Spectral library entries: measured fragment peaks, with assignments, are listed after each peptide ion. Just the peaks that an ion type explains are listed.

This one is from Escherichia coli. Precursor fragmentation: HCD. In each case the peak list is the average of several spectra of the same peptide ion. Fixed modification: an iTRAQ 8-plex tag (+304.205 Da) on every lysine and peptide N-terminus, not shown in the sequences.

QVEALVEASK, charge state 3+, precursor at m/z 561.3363
101.072	9	immonium Q
102.056	39	immonium E
269.680	8	y2^2
300.157	9	VEA internal
305.212	36	intact tag
433.272	66	b1
451.319	81	y1
532.341	29	b2
538.354	45	y2
609.391	34	y3
661.385	55	b3
704.429	8	a4
720.423	9	y4-H2O
732.423	100	b4
738.434	28	y4
837.502	8	y5
845.508	61	b5
944.577	9	b6
Confidence: 99%

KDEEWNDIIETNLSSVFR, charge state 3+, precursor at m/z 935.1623
102.056	16	immonium E
159.093	29	immonium W
175.120	35	y1
305.212	46	intact tag
369.258	16	b1^2
426.774	32	b2^2
491.295	13	b3^2
555.817	24	b4^2
705.880	20	b6^2
763.393	100	b7^2
819.933	21	b8^2
923.497	26	y8
929.491	13	precursor-NH3^3
1052.536	34	y9
1053.557	22	y9 iso1
1165.635	28	y10
1166.622	20	y10 iso1
1278.693	16	y11
Confidence: 99%